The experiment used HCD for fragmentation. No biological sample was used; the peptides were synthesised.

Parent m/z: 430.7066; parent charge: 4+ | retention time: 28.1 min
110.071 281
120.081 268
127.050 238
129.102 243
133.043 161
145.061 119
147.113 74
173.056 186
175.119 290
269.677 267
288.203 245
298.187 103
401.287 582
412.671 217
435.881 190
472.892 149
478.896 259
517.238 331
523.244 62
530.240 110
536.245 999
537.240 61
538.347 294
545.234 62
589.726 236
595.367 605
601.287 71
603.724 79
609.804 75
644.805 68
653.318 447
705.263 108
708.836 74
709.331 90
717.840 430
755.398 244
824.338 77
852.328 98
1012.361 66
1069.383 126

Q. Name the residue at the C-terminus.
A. R, arginine.

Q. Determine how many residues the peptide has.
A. The peptide has 14 residues.

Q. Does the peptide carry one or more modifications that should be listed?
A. Yes. On the peptide: carbamidomethylation on C7 and carbamidomethylation on C9.

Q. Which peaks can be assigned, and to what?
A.
536.245: y13^3
595.367: y5
401.287: y3
653.318: y10^2
717.840: y11^2
517.238: y12^3
538.347: y4
175.119: y1
110.071: immonium H
120.081: immonium F
269.677: y4^2
478.896: y11^3
288.203: y2
755.398: y6
435.881: y10^3
173.056: int GD
133.043: immonium C(cam)
145.061: int GD-28
298.187: y5^2
709.331: y11-17^2
609.804: y9^2
708.836: y11-18^2
601.287: y9-17^2
644.805: y10-17^2
523.244: y8-17^2

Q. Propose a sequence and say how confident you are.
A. IGDESRC(cam)FC(cam)GHLLR, 0.99

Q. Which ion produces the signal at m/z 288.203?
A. The signal at m/z 288.203 corresponds to y2, namely the last 2 residues (LR), charge 1+.

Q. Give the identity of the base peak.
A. Ion y13^3 is the peak at m/z 536.245: the last 13 residues (GDESRCFCGHLLR), charge 3+.

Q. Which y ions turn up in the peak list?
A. y1, y2, y3, y4, y5, y6, y9, y10, y11, y12 and y13.

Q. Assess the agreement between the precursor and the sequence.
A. The mass error is -0.5 ppm, as the calculated m/z is 430.7068.